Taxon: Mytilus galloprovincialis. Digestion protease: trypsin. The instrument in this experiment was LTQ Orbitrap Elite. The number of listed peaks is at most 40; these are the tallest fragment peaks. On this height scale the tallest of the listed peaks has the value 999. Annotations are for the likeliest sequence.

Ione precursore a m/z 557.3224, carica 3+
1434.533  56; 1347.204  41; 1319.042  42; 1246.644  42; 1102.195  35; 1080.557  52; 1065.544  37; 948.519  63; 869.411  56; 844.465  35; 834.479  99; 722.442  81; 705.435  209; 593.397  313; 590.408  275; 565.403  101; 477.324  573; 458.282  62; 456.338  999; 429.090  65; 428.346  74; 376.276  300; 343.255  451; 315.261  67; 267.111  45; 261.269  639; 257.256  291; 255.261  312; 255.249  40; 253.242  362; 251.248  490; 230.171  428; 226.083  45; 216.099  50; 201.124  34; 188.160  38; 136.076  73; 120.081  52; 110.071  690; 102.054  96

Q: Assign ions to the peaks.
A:
ion	m/z
b2	456.338
imm H	110.071
y2	477.324
b1	343.255
intact tag	230.171
b3	593.397
y1	376.276
y3	590.408
y4	705.435
a3	565.403
y5	834.479
imm E	102.054
b4	722.442
a2	428.346
a1	315.261
y6	948.519
b7	1080.557
HE internal	267.111

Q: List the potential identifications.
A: [TMT6plex]-LLHENEDITK[TMT6plex]
Est. probability: 0.99
Alternative assignments: none

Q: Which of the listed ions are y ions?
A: y1, y2, y3, y4, y5 and y6.

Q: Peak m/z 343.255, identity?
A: Ion b1 is the peak at m/z 343.255: the first residue (L), charge 1+.

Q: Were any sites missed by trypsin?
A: Missed sites: 0.